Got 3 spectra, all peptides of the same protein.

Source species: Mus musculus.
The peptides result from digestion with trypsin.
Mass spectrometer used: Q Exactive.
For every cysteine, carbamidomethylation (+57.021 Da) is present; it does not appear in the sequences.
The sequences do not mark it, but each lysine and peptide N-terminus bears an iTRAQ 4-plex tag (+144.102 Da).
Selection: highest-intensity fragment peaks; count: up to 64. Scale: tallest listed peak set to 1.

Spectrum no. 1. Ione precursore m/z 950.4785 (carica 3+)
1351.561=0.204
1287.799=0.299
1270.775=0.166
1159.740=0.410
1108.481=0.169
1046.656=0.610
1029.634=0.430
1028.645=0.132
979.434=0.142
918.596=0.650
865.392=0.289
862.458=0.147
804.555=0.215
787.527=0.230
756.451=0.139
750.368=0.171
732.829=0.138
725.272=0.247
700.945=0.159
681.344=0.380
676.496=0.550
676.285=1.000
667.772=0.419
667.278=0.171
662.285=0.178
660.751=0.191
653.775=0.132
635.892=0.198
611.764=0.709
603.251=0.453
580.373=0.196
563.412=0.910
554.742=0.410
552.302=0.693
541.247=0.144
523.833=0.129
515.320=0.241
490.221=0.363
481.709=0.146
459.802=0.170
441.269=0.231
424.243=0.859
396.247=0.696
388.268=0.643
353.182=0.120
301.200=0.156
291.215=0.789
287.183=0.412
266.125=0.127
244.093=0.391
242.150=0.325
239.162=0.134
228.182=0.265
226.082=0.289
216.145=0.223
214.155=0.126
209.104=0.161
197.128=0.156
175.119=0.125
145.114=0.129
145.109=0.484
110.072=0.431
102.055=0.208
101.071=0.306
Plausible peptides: {"AAHQES[+79.9663]DNENEIQIQNQLKK": "almost certain, 99%"}
Fragment ions: 101.071 = immonium Q | 102.055 = immonium E | 110.072 = immonium H | 145.109 = intact tag | 209.104 = internal AH | 214.155 = internal IQ-CO | 216.145 = b1 | 226.082 = internal NE-H2O | 242.150 = internal IQ | 244.093 = internal NE | 266.125 = internal HQ | 287.183 = b2 | 291.215 = y1 | 396.247 = a3 | 424.243 = b3 | 459.802 = y5^2 | 490.221 = b8-H3PO4^2 | 515.320 = y6-NH3^2 | 523.833 = y6^2 | 552.302 = b4 | 554.742 = b9-H3PO4^2 | 563.412 = y2 | 580.373 = y7^2 | 611.764 = b10-H3PO4^2 | 635.892 = y8-NH3^2 | 660.751 = b10^2 | 676.285 = b11-H3PO4^2 | 676.496 = y3 | 681.344 = b5 | 700.945 = y9^2 | 725.272 = b11^2 | 732.829 = b12-H3PO4^2 | 750.368 = b6-H3PO4 | 787.527 = y4-NH3 | 804.555 = y4 | 865.392 = b7-H3PO4 | 918.596 = y5 | 979.434 = b8-H3PO4 | 1029.634 = y6-NH3 | 1046.656 = y6 | 1108.481 = b9-H3PO4 | 1159.740 = y7 | 1270.775 = y8-NH3 | 1287.799 = y8 | 1351.561 = b11-H3PO4

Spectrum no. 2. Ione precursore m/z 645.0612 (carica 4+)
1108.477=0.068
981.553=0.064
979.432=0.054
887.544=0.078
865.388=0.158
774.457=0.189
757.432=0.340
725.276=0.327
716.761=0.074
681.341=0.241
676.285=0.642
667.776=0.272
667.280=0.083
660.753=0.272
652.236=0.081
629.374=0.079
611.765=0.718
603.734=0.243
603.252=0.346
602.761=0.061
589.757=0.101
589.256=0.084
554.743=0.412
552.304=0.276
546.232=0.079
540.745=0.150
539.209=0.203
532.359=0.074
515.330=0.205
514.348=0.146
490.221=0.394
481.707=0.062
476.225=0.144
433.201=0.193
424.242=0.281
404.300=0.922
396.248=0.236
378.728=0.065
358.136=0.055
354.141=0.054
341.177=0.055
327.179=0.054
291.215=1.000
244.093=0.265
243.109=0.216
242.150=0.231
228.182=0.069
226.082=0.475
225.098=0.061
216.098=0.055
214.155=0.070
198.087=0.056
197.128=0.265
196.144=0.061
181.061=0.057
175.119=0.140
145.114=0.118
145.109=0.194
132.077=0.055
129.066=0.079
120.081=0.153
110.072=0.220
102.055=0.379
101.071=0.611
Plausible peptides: {"AAHQES[+79.9663]DNENEIQIQNQLK": "almost certain, 99%"}
Fragment ions: 101.071 = immonium Q | 102.055 = immonium E | 110.072 = immonium H | 145.109 = intact tag | 214.155 = internal IQ-CO | 216.098 = internal NE-CO | 226.082 = internal NE-H2O | 242.150 = internal IQ | 243.109 = internal QN | 244.093 = internal NE | 291.215 = y1 | 341.177 = b5^2 | 358.136 = internal NEN | 396.248 = a3 | 404.300 = y2 | 424.242 = b3 | 433.201 = b7-H3PO4^2 | 490.221 = b8-H3PO4^2 | 514.348 = y3-H2O | 515.330 = y3-NH3 | 532.359 = y3 | 539.209 = b8^2 | 552.304 = b4 | 554.743 = b9-H3PO4^2 | 603.734 = b9^2 | 611.765 = b10-H3PO4^2 | 629.374 = y9^2 | 652.236 = b10-NH3^2 | 660.753 = b10^2 | 676.285 = b11-H3PO4^2 | 681.341 = b5 | 716.761 = b11-NH3^2 | 725.276 = b11^2 | 757.432 = y5-NH3 | 774.457 = y5 | 865.388 = b7-H3PO4 | 887.544 = y6 | 979.432 = b8-H3PO4 | 1108.477 = b9-H3PO4

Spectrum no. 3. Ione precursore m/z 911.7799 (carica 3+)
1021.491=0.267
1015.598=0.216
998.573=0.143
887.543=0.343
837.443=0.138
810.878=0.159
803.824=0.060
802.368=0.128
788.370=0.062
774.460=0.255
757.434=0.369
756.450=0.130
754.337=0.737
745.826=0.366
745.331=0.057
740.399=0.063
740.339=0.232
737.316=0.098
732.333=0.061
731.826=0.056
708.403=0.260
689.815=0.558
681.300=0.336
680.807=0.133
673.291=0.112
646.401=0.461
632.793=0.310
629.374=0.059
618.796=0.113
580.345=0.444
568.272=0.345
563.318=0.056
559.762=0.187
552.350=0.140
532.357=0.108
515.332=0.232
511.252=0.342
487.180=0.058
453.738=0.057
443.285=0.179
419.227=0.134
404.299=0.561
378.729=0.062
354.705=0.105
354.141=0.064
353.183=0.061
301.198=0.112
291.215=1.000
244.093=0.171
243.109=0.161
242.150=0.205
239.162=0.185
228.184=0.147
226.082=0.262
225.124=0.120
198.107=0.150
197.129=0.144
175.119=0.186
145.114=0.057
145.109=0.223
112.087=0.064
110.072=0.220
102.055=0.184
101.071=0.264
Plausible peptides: {"RAAHQES[+79.9663]DNENEIQIQNQLK": "almost certain, 99%"}
Fragment ions: 101.071 = immonium Q | 102.055 = immonium E | 110.072 = immonium H | 112.087 = immonium R-NH3 | 145.109 = intact tag | 226.082 = internal NE-H2O | 242.150 = internal IQ | 243.109 = internal QN | 244.093 = internal NE | 291.215 = y1 | 354.705 = b5^2 | 404.299 = y2 | 419.227 = b6^2 | 443.285 = b3 | 453.738 = b7-H3PO4^2 | 487.180 = internal NENE | 511.252 = b8-H3PO4^2 | 515.332 = y3-NH3 | 532.357 = y3 | 552.350 = a4 | 563.318 = b4-NH3 | 568.272 = b9-H3PO4^2 | 580.345 = b4 | 629.374 = y9^2 | 632.793 = b10-H3PO4^2 | 646.401 = y4 | 689.815 = b11-H3PO4^2 | 708.403 = b5 | 754.337 = b12-H3PO4^2 | 757.434 = y5-NH3 | 774.460 = y5 | 810.878 = b13-H3PO4^2 | 837.443 = b6 | 887.543 = y6 | 998.573 = y7-NH3 | 1015.598 = y7 | 1021.491 = b8-H3PO4

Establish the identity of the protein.
Zinc finger MYM-type protein 4 (Zmym4, A2A791).